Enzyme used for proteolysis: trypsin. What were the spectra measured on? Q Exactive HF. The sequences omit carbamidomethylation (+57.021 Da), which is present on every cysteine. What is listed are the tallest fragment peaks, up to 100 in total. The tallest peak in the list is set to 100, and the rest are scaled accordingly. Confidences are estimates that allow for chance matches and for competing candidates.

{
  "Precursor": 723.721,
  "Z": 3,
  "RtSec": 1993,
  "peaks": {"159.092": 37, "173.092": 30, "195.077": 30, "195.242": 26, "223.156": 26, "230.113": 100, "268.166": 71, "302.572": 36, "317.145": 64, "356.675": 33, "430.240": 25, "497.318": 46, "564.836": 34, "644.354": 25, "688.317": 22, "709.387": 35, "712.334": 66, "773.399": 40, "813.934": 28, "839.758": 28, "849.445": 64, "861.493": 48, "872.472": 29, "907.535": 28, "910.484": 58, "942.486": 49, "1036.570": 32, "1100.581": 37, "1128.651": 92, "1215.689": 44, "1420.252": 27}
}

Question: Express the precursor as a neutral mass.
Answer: A neutral mass of 2168.141 Da follows from (m/z − 1.00728) × 3.

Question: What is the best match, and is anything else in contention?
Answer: ATIWAGKNQVEVVEM[Oxidation]PKPR
Confidence: very high
Not ruled out: none

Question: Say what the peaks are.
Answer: imm W = 159.092; b2 = 173.092; b3-H2O = 268.166; y4 = 497.318; y5 = 644.354; y6 = 773.399; y14²⁺ = 813.934; y15²⁺ = 849.445; y7 = 872.472; y8-CH4SO = 907.535; y16²⁺ = 942.486; y9-CH4SO = 1036.570; y9 = 1100.581

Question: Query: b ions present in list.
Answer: b2.

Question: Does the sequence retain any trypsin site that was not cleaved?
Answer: 1 altogether: after K7.

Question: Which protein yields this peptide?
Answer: Alcohol dehydrogenase-like N-terminal domain-containing protein (ASPBRDRAFT_45633, A0A1L9UCB3), residues 43 to 61.